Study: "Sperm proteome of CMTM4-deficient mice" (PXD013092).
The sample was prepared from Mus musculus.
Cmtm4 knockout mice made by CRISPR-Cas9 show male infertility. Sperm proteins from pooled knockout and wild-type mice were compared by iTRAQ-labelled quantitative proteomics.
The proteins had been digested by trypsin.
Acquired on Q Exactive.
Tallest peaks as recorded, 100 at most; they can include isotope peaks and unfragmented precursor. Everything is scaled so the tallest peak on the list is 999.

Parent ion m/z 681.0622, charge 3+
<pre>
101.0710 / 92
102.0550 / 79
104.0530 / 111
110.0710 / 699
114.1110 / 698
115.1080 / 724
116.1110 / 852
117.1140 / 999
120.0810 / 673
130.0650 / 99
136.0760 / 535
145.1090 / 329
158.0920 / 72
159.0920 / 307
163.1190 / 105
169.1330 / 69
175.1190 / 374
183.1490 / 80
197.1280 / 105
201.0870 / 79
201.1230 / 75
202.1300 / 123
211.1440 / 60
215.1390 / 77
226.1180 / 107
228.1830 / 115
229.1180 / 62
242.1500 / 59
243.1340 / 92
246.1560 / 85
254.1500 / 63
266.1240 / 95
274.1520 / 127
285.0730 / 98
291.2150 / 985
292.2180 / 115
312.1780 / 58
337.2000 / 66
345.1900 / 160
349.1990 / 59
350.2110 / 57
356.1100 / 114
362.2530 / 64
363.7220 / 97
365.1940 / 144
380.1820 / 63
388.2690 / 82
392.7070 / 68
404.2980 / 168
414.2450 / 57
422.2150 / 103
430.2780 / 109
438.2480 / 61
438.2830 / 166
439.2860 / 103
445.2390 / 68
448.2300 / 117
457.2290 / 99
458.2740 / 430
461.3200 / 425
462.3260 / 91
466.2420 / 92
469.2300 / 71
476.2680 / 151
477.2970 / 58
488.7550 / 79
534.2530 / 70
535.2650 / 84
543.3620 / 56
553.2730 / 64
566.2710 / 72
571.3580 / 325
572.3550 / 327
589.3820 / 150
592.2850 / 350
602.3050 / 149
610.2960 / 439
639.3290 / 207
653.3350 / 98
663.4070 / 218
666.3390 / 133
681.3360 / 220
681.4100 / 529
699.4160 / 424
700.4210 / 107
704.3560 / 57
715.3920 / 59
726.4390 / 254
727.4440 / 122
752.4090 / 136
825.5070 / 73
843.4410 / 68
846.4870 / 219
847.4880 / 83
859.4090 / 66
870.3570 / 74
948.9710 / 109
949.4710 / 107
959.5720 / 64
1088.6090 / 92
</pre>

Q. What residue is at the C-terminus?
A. Lysine (K).

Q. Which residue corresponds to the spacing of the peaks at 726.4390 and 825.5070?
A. The peaks are 99.0680 apart, matching valine (V) with residue mass 99.0684.

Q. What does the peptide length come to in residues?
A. It contains 15 residues.

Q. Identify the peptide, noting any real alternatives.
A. [iTRAQ4plex]-EALIQFLEQVHQGIK[iTRAQ4plex] - 0.99

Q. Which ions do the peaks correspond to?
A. 291.2150 [y1] | 404.2980 [y2] | 461.3200 [y3] | 589.3820 [y4] | 726.4390 [y5] | 363.7220 [y5(2+)] | 825.5070 [y6] | 274.1520 [b1] | 345.1900 [b2] | 458.2740 [b3] | 571.3580 [b4] | 699.4160 [b5] | 846.4870 [b6] | 959.5720 [b7] | 1088.6090 [b8] | 572.3550 [y4-17] | 246.1560 [a1] | 430.2780 [a3] | 543.3620 [a4] | 215.1390 [internal LE-28] | 242.1500 [internal IQ] | 243.1340 [internal LE] | 266.1240 [internal HQ] | 365.1940 [internal QVH] | 422.2150 [internal VHQG] | 101.0710 [immonium Q] | 102.0550 [immonium E] | 110.0710 [immonium H] | 120.0810 [immonium F] | 145.1090 [tag ion] | 114.1110 [reporter ion] | 115.1080 [reporter ion] | 116.1110 [reporter ion] | 117.1140 [reporter ion] | 292.2180 [y1 iso1] | 462.3260 [y3 iso1] | 700.4210 [b5 iso1] | 727.4440 [y5 iso1] | 847.4880 [b6 iso1]

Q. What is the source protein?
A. Carboxypeptidase N catalytic chain (Cpn1, Q9JJN5), residues 329 to 343.

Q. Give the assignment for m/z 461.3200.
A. The peak at m/z 461.3200 is assigned to y3, which represents the last 3 residues (GIK), charge 1+.